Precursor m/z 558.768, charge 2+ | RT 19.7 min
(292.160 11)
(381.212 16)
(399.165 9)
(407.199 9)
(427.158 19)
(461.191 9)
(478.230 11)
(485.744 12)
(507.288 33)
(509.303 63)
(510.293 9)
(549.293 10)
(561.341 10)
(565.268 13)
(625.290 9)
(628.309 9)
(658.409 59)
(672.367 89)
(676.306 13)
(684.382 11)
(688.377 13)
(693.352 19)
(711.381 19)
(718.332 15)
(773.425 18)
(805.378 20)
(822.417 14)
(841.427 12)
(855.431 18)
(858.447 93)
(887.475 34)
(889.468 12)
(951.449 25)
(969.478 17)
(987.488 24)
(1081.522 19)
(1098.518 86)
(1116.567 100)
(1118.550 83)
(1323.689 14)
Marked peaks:
- y3, 381.212
- y4, 509.303
- y5, 672.367
- y6, 858.447
- y7, 987.488
- b7, 951.449
- y6-NH3, 841.427
- y7-H2O, 969.478
- b3-H2O, 427.158
- int. YKSK, 507.288
- int. WYKS, 565.268
Candidates, best first:
1. EEWYKSKF	99%
Modified residues: none; Molecular formula: C54H73N11O15; Calculated monoisotopic mass: 1115.5288 Da; Matched intensity: 38%; Bond coverage: 6 of 7; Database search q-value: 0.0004; Order taken from the database: S6-K7

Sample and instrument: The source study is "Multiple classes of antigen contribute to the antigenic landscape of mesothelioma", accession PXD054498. Sample: Homo sapiens. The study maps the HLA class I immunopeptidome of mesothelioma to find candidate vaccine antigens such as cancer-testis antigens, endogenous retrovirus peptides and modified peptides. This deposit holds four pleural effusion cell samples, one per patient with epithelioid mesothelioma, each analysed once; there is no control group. Sample details: material: pleural effusion cells; clinical group: epithelioid malignant pleural mesothelioma; extract: HLA class I peptides (W6/32 immunoprecipitation). Protease: none. Spectra from Bruker Daltonics timsTOF series.